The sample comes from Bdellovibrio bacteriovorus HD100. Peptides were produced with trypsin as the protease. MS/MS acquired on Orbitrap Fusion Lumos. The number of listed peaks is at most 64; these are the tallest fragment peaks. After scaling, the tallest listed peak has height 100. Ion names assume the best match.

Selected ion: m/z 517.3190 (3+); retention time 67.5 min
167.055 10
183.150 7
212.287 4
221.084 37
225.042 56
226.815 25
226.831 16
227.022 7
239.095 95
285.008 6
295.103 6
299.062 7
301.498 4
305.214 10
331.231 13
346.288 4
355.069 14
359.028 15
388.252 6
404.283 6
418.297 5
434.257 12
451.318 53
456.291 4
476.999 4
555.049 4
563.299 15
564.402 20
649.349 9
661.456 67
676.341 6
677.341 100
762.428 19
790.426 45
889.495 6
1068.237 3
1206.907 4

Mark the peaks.
451.318: y1 | 564.402: y2 | 661.456: y3 | 331.231: y3 2+ | 434.257: b1 | 563.299: b2 | 677.341: b3 | 790.426: b4 | 889.495: b5 | 649.349: a3 | 762.428: a4 | 305.214: whole tag

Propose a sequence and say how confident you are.
(+304.21)-EENLVPLK(+304.21) - confident

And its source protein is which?
Uncharacterized protein (Bd0739, Q6MPV1), residues 438 to 445.

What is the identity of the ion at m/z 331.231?
m/z 331.231: y3 2+, the last 3 residues (PLK), charge 2+.

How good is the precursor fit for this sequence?
Theoretical m/z = 517.3197, thus error = -1.3 ppm.

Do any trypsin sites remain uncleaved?
The peptide contains none.